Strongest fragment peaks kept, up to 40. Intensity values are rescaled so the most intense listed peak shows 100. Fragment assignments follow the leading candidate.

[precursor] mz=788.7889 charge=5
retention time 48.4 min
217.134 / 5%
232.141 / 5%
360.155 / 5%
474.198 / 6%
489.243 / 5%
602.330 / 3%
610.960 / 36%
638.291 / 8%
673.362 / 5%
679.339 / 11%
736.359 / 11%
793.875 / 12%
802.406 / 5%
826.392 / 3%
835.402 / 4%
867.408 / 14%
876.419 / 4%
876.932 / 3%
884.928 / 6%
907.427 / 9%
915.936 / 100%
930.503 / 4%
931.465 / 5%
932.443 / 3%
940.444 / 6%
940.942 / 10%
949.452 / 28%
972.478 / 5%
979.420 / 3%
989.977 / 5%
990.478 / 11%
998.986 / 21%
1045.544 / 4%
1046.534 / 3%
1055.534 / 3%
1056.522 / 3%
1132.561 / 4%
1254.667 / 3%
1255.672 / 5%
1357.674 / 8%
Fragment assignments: 232.141 y2; 489.243 y4; 602.330 y5; 673.362 y6; 802.406 y7; 930.503 y8; 1132.561 y10; 1357.674 y12; 679.339 y12^2+; 736.359 y13^2+; 793.875 y14^2+; 867.408 y15^2+; 915.936 y16^2+; 610.960 y16^3+; 972.478 y17^2+; 638.291 b6; 979.420 b9; 835.402 b15^2+; 884.928 b16^2+; 949.452 b17^2+; 998.986 b18^2+; 1055.534 b19^2+; 826.392 b15-H2O^2+; 876.419 b16-NH3^2+; 940.444 b17-H2O^2+; 940.942 b17-NH3^2+; 989.977 b18-H2O^2+; 990.478 b18-NH3^2+; 360.155 int PFD; 474.198 int PFDN
Interpretation: SGNIEHPEDKLFNTSVEVLPFDNPQSDKEALQEGR [99%]
Molecular formula: C170H263N47O61
Theoretical neutral mass: 3938.8923 Da
Mass error: +4.0 ppm
Explained intensity: 89%
Taxon: Homo sapiens

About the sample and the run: The sample was taken from Homo sapiens. The protease used was trypsin. Note that fragmentation was by HCD.